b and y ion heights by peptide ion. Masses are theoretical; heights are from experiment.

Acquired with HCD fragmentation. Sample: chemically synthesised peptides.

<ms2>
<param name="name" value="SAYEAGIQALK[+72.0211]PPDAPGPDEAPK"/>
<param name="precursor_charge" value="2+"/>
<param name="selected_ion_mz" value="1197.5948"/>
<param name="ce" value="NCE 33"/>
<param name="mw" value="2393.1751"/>
<ms2>
<pt mz="1503.7689" intensity="46" ann="y14"/>
<pt mz="1390.6849" intensity="100" ann="y13"/>
<pt mz="1190.5688" intensity="999" ann="y12"/>
<pt mz="1093.5160" intensity="72" ann="y11"/>
<pt mz="996.4633" intensity="87" ann="y10"/>
<pt mz="891.4207" intensity="104" ann="b9"/>
<pt mz="881.4363" intensity="190" ann="y9"/>
<pt mz="810.3992" intensity="242" ann="y8"/>
<pt mz="713.3464" intensity="34" ann="y7"/>
<pt mz="692.3250" intensity="57" ann="b7"/>
<pt mz="579.2409" intensity="101" ann="b6"/>
<pt mz="244.1656" intensity="33" ann="y2"/>
</ms2>
</ms2>

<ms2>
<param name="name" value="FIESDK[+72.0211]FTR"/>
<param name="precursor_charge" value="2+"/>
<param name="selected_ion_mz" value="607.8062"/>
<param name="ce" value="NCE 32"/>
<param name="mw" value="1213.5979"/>
<ms2>
<pt mz="1067.5367" intensity="100" ann="y8"/>
<pt mz="954.4527" intensity="999" ann="y7"/>
<pt mz="939.4458" intensity="2" ann="b7"/>
<pt mz="825.4101" intensity="379" ann="y6"/>
<pt mz="738.3781" intensity="89" ann="y5"/>
<pt mz="623.3511" intensity="176" ann="y4"/>
<pt mz="477.7300" intensity="2" ann="y7^2+"/>
<pt mz="477.2344" intensity="6" ann="b4"/>
<pt mz="470.2266" intensity="1" ann="b7^2+"/>
<pt mz="423.2350" intensity="84" ann="y3"/>
<pt mz="413.2087" intensity="7" ann="y6^2+"/>
<pt mz="390.2024" intensity="38" ann="b3"/>
<pt mz="369.6927" intensity="9" ann="y5^2+"/>
<pt mz="312.1792" intensity="7" ann="y4^2+"/>
<pt mz="276.1666" intensity="110" ann="y2"/>
<pt mz="261.1598" intensity="271" ann="b2"/>
<pt mz="175.1190" intensity="225" ann="y1"/>
</ms2>
</ms2>

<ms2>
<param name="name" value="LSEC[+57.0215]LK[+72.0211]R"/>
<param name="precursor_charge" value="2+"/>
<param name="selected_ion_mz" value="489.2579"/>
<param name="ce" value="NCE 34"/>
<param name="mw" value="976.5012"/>
<ms2>
<pt mz="488.3191" intensity="970" ann="y3"/>
<pt mz="375.2350" intensity="784" ann="y2"/>
<pt mz="330.1660" intensity="37" ann="b3"/>
<pt mz="201.1234" intensity="502" ann="b2"/>
<pt mz="175.1190" intensity="999" ann="y1"/>
</ms2>
</ms2>

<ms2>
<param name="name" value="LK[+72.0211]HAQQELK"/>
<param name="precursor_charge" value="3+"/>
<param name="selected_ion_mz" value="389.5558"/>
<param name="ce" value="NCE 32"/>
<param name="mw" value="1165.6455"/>
<ms2>
<pt mz="907.4632" intensity="226" ann="b7"/>
<pt mz="853.4526" intensity="75" ann="y7"/>
<pt mz="778.4206" intensity="96" ann="b6"/>
<pt mz="716.3937" intensity="272" ann="y6"/>
<pt mz="650.3621" intensity="154" ann="b5"/>
<pt mz="645.3566" intensity="99" ann="y5"/>
<pt mz="527.2880" intensity="999" ann="y8^2+"/>
<pt mz="522.3035" intensity="121" ann="b4"/>
<pt mz="517.2980" intensity="237" ann="y4"/>
<pt mz="510.7773" intensity="16" ann="b8^2+"/>
<pt mz="454.2352" intensity="176" ann="b7^2+"/>
<pt mz="451.2664" intensity="487" ann="b3"/>
<pt mz="427.2299" intensity="291" ann="y7^2+"/>
<pt mz="389.7140" intensity="403" ann="b6^2+"/>
<pt mz="325.6847" intensity="203" ann="b5^2+"/>
<pt mz="323.1819" intensity="3" ann="y5^2+"/>
<pt mz="314.2074" intensity="79" ann="b2"/>
<pt mz="261.6554" intensity="32" ann="b4^2+"/>
<pt mz="260.1969" intensity="478" ann="y2"/>
<pt mz="226.1368" intensity="209" ann="b3^2+"/>
<pt mz="147.1128" intensity="825" ann="y1"/>
</ms2>
</ms2>

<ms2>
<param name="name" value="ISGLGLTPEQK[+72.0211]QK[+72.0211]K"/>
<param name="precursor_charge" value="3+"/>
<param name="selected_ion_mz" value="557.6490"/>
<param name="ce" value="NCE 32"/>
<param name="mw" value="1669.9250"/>
<ms2>
<pt mz="1300.7107" intensity="9" ann="y10"/>
<pt mz="1243.6892" intensity="9" ann="y9"/>
<pt mz="1196.6521" intensity="14" ann="b11"/>
<pt mz="1130.6052" intensity="98" ann="y8"/>
<pt mz="1029.5575" intensity="786" ann="y7"/>
<pt mz="996.5360" intensity="14" ann="b10"/>
<pt mz="932.5048" intensity="175" ann="y6"/>
<pt mz="868.4775" intensity="22" ann="b9"/>
<pt mz="803.4622" intensity="319" ann="y5"/>
<pt mz="762.9171" intensity="14" ann="b13^2+"/>
<pt mz="735.9117" intensity="23" ann="y12^2+"/>
<pt mz="675.4036" intensity="260" ann="y4"/>
<pt mz="650.8590" intensity="15" ann="y10^2+"/>
<pt mz="642.3821" intensity="73" ann="b7"/>
<pt mz="565.8062" intensity="164" ann="y8^2+"/>
<pt mz="541.3344" intensity="246" ann="b6"/>
<pt mz="515.2824" intensity="999" ann="y7^2+"/>
<pt mz="475.2875" intensity="212" ann="y3"/>
<pt mz="428.2504" intensity="426" ann="b5"/>
<pt mz="402.2347" intensity="66" ann="y5^2+"/>
<pt mz="371.2289" intensity="44" ann="b4"/>
<pt mz="347.2289" intensity="225" ann="y2"/>
<pt mz="258.1448" intensity="195" ann="b3"/>
<pt mz="238.1474" intensity="33" ann="y3^2+"/>
<pt mz="201.1234" intensity="349" ann="b2"/>
<pt mz="147.1128" intensity="378" ann="y1"/>
</ms2>
</ms2>

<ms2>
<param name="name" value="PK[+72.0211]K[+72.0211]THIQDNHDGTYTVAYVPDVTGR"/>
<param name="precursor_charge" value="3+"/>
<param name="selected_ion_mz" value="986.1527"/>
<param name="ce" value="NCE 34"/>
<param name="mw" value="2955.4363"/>
<ms2>
<pt mz="1613.7805" intensity="149" ann="y15"/>
<pt mz="1498.7537" intensity="262" ann="y14"/>
<pt mz="1458.6971" intensity="46" ann="b11"/>
<pt mz="1441.7322" intensity="97" ann="y13"/>
<pt mz="1340.6844" intensity="277" ann="y12"/>
<pt mz="1330.1410" intensity="49" ann="y23^2+"/>
<pt mz="1230.0829" intensity="50" ann="y22^2+"/>
<pt mz="1206.6113" intensity="153" ann="b9"/>
<pt mz="1177.6212" intensity="529" ann="y11"/>
<pt mz="1107.5267" intensity="72" ann="b18^2+"/>
<pt mz="1092.5684" intensity="199" ann="b8"/>
<pt mz="1076.5735" intensity="432" ann="y10"/>
<pt mz="1025.9951" intensity="172" ann="b17^2+"/>
<pt mz="990.4765" intensity="85" ann="b16^2+"/>
<pt mz="990.4583" intensity="85" ann="y18^2+"/>
<pt mz="977.5051" intensity="999" ann="y9"/>
<pt mz="940.9423" intensity="102" ann="b15^2+"/>
<pt mz="932.9448" intensity="227" ann="y17^2+"/>
<pt mz="906.4680" intensity="593" ann="y8"/>
<pt mz="890.4185" intensity="122" ann="b14^2+"/>
<pt mz="849.4828" intensity="245" ann="b6"/>
<pt mz="808.8868" intensity="140" ann="b13^2+"/>
<pt mz="758.3630" intensity="119" ann="b12^2+"/>
<pt mz="743.4046" intensity="363" ann="y7"/>
<pt mz="736.3988" intensity="233" ann="b5"/>
<pt mz="729.8522" intensity="282" ann="b11^2+"/>
<pt mz="672.3387" intensity="73" ann="b10^2+"/>
<pt mz="644.3362" intensity="894" ann="y6"/>
<pt mz="603.8093" intensity="52" ann="b9^2+"/>
<pt mz="599.3399" intensity="116" ann="b4"/>
<pt mz="547.2834" intensity="39" ann="y5"/>
<pt mz="498.2922" intensity="253" ann="b3"/>
<pt mz="432.2565" intensity="607" ann="y4"/>
<pt mz="333.1881" intensity="81" ann="y3"/>
<pt mz="298.1761" intensity="432" ann="b2"/>
<pt mz="232.1404" intensity="43" ann="y2"/>
<pt mz="175.1190" intensity="186" ann="y1"/>
</ms2>
</ms2>

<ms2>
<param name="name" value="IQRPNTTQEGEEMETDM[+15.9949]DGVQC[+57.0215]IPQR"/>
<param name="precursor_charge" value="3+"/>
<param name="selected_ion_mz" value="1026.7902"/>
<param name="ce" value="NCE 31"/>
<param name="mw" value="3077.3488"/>
<ms2>
<pt mz="1643.7330" intensity="21" ann="b14"/>
<pt mz="1514.6904" intensity="7" ann="b13"/>
<pt mz="1383.6499" intensity="24" ann="b12"/>
<pt mz="1292.5334" intensity="13" ann="y22^2+"/>
<pt mz="1254.6073" intensity="38" ann="b11"/>
<pt mz="1235.5120" intensity="4" ann="y21^2+"/>
<pt mz="1125.5647" intensity="3" ann="b10"/>
<pt mz="1070.4351" intensity="14" ann="y18^2+"/>
<pt mz="1068.5432" intensity="34" ann="b9"/>
<pt mz="1061.4386" intensity="32" ann="b18^2+"/>
<pt mz="1005.9137" intensity="19" ann="y17^2+"/>
<pt mz="957.4935" intensity="5" ann="y8"/>
<pt mz="939.5007" intensity="71" ann="b8"/>
<pt mz="900.4720" intensity="13" ann="y7"/>
<pt mz="872.8940" intensity="49" ann="b15^2+"/>
<pt mz="811.4421" intensity="50" ann="b7"/>
<pt mz="692.3286" intensity="20" ann="b12^2+"/>
<pt mz="627.8073" intensity="77" ann="b11^2+"/>
<pt mz="563.2860" intensity="18" ann="b10^2+"/>
<pt mz="534.7753" intensity="19" ann="b9^2+"/>
<pt mz="513.3143" intensity="138" ann="y4"/>
<pt mz="470.2540" intensity="23" ann="b8^2+"/>
<pt mz="400.2303" intensity="999" ann="y3"/>
<pt mz="398.2510" intensity="67" ann="b3"/>
<pt mz="303.1775" intensity="18" ann="y2"/>
<pt mz="242.1499" intensity="11" ann="b2"/>
<pt mz="175.1190" intensity="151" ann="y1"/>
</ms2>
</ms2>

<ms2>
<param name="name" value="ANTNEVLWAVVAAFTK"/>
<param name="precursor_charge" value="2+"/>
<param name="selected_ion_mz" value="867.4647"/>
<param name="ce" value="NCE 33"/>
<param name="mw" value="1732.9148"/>
<ms2>
<pt mz="1548.8420" intensity="36" ann="y14"/>
<pt mz="1447.7944" intensity="102" ann="y13"/>
<pt mz="1333.7515" intensity="121" ann="y12"/>
<pt mz="1204.7089" intensity="347" ann="y11"/>
<pt mz="1105.6405" intensity="837" ann="y10"/>
<pt mz="992.5564" intensity="999" ann="y9"/>
<pt mz="806.4771" intensity="710" ann="y8"/>
<pt mz="742.3730" intensity="48" ann="b7"/>
<pt mz="735.4399" intensity="311" ann="y7"/>
<pt mz="636.3715" intensity="496" ann="y6"/>
<pt mz="629.2889" intensity="71" ann="b6"/>
<pt mz="537.3031" intensity="637" ann="y5"/>
<pt mz="530.2205" intensity="320" ann="b5"/>
<pt mz="466.2660" intensity="443" ann="y4"/>
<pt mz="401.1779" intensity="41" ann="b4"/>
<pt mz="395.2289" intensity="374" ann="y3"/>
<pt mz="287.1350" intensity="221" ann="b3"/>
<pt mz="248.1605" intensity="266" ann="y2"/>
<pt mz="186.0873" intensity="409" ann="b2"/>
<pt mz="147.1128" intensity="189" ann="y1"/>
</ms2>
</ms2>

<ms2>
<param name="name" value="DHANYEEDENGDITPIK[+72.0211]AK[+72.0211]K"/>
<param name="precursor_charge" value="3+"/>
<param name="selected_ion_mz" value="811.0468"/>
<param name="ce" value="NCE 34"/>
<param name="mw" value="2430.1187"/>
<ms2>
<pt mz="1502.5667" intensity="58" ann="b13"/>
<pt mz="1389.4825" intensity="255" ann="b12"/>
<pt mz="1214.6991" intensity="83" ann="y10"/>
<pt mz="1103.3912" intensity="192" ann="b9"/>
<pt mz="1042.6506" intensity="109" ann="y8"/>
<pt mz="974.3486" intensity="210" ann="b8"/>
<pt mz="929.5666" intensity="518" ann="y7"/>
<pt mz="859.3217" intensity="176" ann="b7"/>
<pt mz="828.5189" intensity="999" ann="y6"/>
<pt mz="731.4662" intensity="149" ann="y5"/>
<pt mz="730.2791" intensity="297" ann="b6"/>
<pt mz="618.3821" intensity="287" ann="y4"/>
<pt mz="601.2365" intensity="222" ann="b5"/>
<pt mz="465.2870" intensity="115" ann="y7^2+"/>
<pt mz="438.1732" intensity="169" ann="b4"/>
<pt mz="418.2660" intensity="237" ann="y3"/>
<pt mz="414.7631" intensity="358" ann="y6^2+"/>
<pt mz="347.2289" intensity="209" ann="y2"/>
<pt mz="324.1302" intensity="201" ann="b3"/>
<pt mz="253.0931" intensity="239" ann="b2"/>
<pt mz="147.1128" intensity="230" ann="y1"/>
</ms2>
</ms2>

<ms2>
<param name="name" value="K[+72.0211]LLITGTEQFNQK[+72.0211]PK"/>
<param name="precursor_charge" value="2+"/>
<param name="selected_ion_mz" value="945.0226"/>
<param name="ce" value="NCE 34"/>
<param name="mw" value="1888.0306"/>
<ms2>
<pt mz="1462.7537" intensity="134" ann="y12"/>
<pt mz="1349.6696" intensity="268" ann="y11"/>
<pt mz="1248.6219" intensity="143" ann="y10"/>
<pt mz="961.5101" intensity="75" ann="y7"/>
<pt mz="833.4516" intensity="98" ann="y6"/>
<pt mz="444.2816" intensity="103" ann="y3"/>
<pt mz="427.2915" intensity="999" ann="b3"/>
<pt mz="314.2074" intensity="735" ann="b2"/>
<pt mz="244.1656" intensity="223" ann="y2"/>
<pt mz="147.1128" intensity="176" ann="y1"/>
</ms2>
</ms2>

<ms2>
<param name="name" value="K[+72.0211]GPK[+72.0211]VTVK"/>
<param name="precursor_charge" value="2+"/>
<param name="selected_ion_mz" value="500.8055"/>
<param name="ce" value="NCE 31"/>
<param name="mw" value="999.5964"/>
<ms2>
<pt mz="854.4982" intensity="25" ann="b7"/>
<pt mz="800.4876" intensity="313" ann="y7"/>
<pt mz="755.4298" intensity="63" ann="b6"/>
<pt mz="743.4662" intensity="524" ann="y6"/>
<pt mz="654.3821" intensity="124" ann="b5"/>
<pt mz="646.4134" intensity="44" ann="y5"/>
<pt mz="555.3137" intensity="32" ann="b4"/>
<pt mz="446.2973" intensity="34" ann="y4"/>
<pt mz="378.2185" intensity="15" ann="b6^2+"/>
<pt mz="372.2367" intensity="195" ann="y6^2+"/>
<pt mz="355.1976" intensity="79" ann="b3"/>
<pt mz="347.2289" intensity="130" ann="y3"/>
<pt mz="327.6947" intensity="35" ann="b5^2+"/>
<pt mz="258.1448" intensity="236" ann="b2"/>
<pt mz="246.1812" intensity="81" ann="y2"/>
<pt mz="147.1128" intensity="999" ann="y1"/>
</ms2>
</ms2>

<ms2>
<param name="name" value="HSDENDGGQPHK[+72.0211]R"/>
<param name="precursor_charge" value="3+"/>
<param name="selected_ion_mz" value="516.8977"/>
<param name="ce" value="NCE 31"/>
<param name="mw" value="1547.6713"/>
<ms2>
<pt mz="1209.5607" intensity="28" ann="y10"/>
<pt mz="1080.5181" intensity="17" ann="y9"/>
<pt mz="1037.3918" intensity="28" ann="b10"/>
<pt mz="966.4752" intensity="32" ann="y8"/>
<pt mz="940.3391" intensity="157" ann="b9"/>
<pt mz="851.4482" intensity="59" ann="y7"/>
<pt mz="812.2806" intensity="185" ann="b8"/>
<pt mz="794.4268" intensity="12" ann="y6"/>
<pt mz="755.2591" intensity="34" ann="b7"/>
<pt mz="737.4053" intensity="10" ann="y5"/>
<pt mz="706.3135" intensity="30" ann="y12^2+"/>
<pt mz="698.2376" intensity="210" ann="b6"/>
<pt mz="662.7974" intensity="130" ann="y11^2+"/>
<pt mz="609.3467" intensity="999" ann="y4"/>
<pt mz="587.7291" intensity="17" ann="b11^2+"/>
<pt mz="583.2107" intensity="76" ann="b5"/>
<pt mz="540.7627" intensity="54" ann="y9^2+"/>
<pt mz="512.2939" intensity="238" ann="y3"/>
<pt mz="469.1678" intensity="127" ann="b4"/>
<pt mz="426.2278" intensity="165" ann="y7^2+"/>
<pt mz="406.6439" intensity="51" ann="b8^2+"/>
<pt mz="397.7170" intensity="21" ann="y6^2+"/>
<pt mz="378.1332" intensity="29" ann="b7^2+"/>
<pt mz="375.2350" intensity="157" ann="y2"/>
<pt mz="369.2063" intensity="103" ann="y5^2+"/>
<pt mz="349.6224" intensity="58" ann="b6^2+"/>
<pt mz="340.1252" intensity="61" ann="b3"/>
<pt mz="305.1770" intensity="534" ann="y4^2+"/>
<pt mz="256.6506" intensity="62" ann="y3^2+"/>
<pt mz="235.0875" intensity="43" ann="b4^2+"/>
<pt mz="225.0982" intensity="226" ann="b2"/>
<pt mz="175.1190" intensity="916" ann="y1"/>
</ms2>
</ms2>

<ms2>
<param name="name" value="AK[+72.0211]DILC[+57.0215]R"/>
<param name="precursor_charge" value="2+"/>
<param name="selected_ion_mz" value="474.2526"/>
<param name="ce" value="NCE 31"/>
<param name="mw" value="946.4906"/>
<ms2>
<pt mz="773.3862" intensity="4" ann="b6"/>
<pt mz="676.3447" intensity="16" ann="y5"/>
<pt mz="613.3555" intensity="10" ann="b5"/>
<pt mz="561.3177" intensity="33" ann="y4"/>
<pt mz="500.2715" intensity="125" ann="b4"/>
<pt mz="448.2337" intensity="8" ann="y3"/>
<pt mz="387.1874" intensity="743" ann="b3"/>
<pt mz="335.1496" intensity="6" ann="y2"/>
<pt mz="307.1814" intensity="7" ann="b5^2+"/>
<pt mz="272.1605" intensity="999" ann="b2"/>
<pt mz="175.1190" intensity="545" ann="y1"/>
</ms2>
</ms2>